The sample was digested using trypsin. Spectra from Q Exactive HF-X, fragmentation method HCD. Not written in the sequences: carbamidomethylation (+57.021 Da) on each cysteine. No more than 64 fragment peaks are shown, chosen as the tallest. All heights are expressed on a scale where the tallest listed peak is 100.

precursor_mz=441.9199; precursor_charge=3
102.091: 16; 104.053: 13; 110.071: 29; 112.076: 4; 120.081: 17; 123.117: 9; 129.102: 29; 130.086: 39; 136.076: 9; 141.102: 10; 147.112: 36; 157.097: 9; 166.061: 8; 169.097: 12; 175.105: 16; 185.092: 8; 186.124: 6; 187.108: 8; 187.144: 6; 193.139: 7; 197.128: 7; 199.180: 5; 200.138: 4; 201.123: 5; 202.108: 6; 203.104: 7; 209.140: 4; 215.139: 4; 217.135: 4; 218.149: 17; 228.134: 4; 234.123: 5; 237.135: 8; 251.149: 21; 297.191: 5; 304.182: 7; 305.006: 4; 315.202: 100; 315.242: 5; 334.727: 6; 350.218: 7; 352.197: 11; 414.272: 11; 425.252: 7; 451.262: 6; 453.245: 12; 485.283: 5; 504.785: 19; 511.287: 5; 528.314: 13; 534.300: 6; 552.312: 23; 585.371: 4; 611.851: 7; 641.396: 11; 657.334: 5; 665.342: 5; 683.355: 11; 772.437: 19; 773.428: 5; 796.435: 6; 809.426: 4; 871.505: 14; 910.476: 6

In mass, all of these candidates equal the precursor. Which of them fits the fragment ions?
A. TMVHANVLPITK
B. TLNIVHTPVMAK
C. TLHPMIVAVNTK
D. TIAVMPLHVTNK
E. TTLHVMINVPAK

E. Matched b and y ions by option: 2 for A, 4 for B, 4 for C, 3 for D and 16 for E.

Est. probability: 99%
Peak annotations: y1 +K at 147.112; y2 +A at 218.149; y3 +P at 315.202; y4 +V at 414.272; y5 +N at 528.314; y6 +I at 641.396; y7 +M at 772.437; y8 +V at 871.505; y9(2+) +H at 504.785; y11(2+) +TL at 611.851; b2 +TT at 203.104; b4 +LH at 453.245; b5 +V at 552.312; b6 +M at 683.355; b7 +I at 796.435; b8 +N at 910.476; y1-H2O at 129.102; y1-NH3 at 130.086; y2-H2O at 200.138; y2-NH3 at 201.123; y3-H2O at 297.191; y5-NH3 at 511.287; b2-H2O at 185.092; b5-H2O at 534.300; b6-H2O at 665.342; a2 at 175.105; a4 at 425.252; internal-PA-CO at 141.102; internal-PA at 169.097; internal-TL-CO at 187.144; internal-VP at 197.128; internal-HV-CO at 209.140; internal-TL at 215.139; internal-IN at 228.134; internal-HV at 237.135; internal-LH at 251.149; internal-LHV at 350.218; internal-TLH at 352.197; internal-TLHV at 451.262; imm(M) at 104.053; imm(H) at 110.071